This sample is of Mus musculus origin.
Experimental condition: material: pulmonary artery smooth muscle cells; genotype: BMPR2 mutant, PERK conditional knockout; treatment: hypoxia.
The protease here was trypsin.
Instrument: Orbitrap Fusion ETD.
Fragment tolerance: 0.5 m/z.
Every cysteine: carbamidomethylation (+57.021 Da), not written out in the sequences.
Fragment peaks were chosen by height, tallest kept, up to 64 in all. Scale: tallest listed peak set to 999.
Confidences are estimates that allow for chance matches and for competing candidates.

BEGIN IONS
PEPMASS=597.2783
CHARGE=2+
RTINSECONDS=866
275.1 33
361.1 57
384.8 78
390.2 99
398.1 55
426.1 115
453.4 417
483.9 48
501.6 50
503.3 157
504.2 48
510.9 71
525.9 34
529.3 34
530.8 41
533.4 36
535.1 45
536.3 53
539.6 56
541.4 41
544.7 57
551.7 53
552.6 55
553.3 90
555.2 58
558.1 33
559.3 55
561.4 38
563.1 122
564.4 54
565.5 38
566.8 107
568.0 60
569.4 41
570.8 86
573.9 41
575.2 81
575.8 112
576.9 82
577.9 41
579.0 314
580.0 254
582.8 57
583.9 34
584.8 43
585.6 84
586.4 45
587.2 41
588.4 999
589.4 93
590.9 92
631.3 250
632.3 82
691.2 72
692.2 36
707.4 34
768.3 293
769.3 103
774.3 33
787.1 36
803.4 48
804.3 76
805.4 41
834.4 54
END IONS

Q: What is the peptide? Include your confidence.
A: [+42.0106]-MDHHQLGTGR
Reliability: 99%

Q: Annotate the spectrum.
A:
390.2 → y4
503.3 → y5
631.3 → y6
768.3 → y7
453.4 → y8(2+)
426.1 → b3
563.1 → b4
691.2 → b5
804.3 → b6
398.1 → a3
535.1 → a4
588.4 → parent-18(2+)
504.2 → y5 13C
632.3 → y6 13C
692.2 → b5 13C
769.3 → y7 13C
805.4 → b6 13C

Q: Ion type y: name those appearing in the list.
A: y4, y5, y6, y7 and y8.

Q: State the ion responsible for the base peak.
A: m/z 588.4 is due to parent-18(2+), that is, the whole peptide after loss of water.

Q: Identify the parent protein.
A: NEDD4 family-interacting protein 2 (Ndfip2, Q91ZP6), residues 71 to 80.